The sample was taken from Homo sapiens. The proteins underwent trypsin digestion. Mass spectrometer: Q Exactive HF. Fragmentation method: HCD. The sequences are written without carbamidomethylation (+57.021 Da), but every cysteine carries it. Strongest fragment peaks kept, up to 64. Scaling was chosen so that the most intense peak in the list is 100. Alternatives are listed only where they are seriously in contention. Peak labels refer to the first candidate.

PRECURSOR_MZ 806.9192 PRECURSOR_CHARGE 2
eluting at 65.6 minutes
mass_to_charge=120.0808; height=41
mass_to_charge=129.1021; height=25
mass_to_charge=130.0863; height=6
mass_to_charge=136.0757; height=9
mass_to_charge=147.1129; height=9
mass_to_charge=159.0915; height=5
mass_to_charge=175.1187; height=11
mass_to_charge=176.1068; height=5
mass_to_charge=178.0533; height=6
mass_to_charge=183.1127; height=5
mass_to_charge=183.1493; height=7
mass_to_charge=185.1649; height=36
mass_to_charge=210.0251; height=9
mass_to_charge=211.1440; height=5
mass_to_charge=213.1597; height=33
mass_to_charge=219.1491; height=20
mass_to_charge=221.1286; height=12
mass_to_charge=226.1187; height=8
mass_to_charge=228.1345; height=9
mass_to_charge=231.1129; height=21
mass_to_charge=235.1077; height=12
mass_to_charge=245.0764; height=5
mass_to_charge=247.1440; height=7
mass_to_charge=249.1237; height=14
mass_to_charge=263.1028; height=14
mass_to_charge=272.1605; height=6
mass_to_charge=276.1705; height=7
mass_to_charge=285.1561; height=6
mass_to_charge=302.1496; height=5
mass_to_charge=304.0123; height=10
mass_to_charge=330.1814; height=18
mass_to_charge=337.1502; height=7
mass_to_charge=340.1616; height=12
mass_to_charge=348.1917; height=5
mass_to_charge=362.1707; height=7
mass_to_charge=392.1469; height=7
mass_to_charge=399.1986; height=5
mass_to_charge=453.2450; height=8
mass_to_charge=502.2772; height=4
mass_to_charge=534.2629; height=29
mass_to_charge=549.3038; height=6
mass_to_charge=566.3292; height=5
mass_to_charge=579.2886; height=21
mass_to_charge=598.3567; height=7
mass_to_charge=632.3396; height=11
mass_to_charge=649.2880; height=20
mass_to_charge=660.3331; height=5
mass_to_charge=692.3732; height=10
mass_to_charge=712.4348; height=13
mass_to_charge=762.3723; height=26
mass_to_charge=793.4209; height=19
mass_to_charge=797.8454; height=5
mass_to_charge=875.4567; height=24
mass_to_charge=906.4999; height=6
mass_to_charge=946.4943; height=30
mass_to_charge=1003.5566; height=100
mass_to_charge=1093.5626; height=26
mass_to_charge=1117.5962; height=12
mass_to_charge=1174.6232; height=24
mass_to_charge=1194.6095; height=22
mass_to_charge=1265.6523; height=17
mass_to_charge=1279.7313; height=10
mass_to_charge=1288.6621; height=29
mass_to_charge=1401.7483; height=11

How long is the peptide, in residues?
Number of residues: 15.

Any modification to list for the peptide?
Modifications to report: none.

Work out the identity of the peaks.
[(175.12, "y1"), (534.26, "y5"), (649.29, "y6"), (762.37, "y7"), (875.46, "y8"), (946.49, "y9"), (1093.56, "y10"), (1194.61, "y11"), (1265.65, "y12"), (249.12, "b2"), (348.19, "b3"), (231.11, "b2-H2O"), (330.18, "b3-H2O"), (221.13, "a2"), (272.16, "int(TVA)"), (120.08, "imm F")]

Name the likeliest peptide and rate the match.
FTVATFALLDSGSQR [99%]
Apparently also in the isolation window: LVINGNPITIFQER, 2+, precursor 807.46. Ions: b2 213.16, y4 579.29, y5 692.37, y6 793.42, y7 906.50, y8 1003.56, y9 1117.60, y10 1174.62, y11 1288.66, y12 1401.75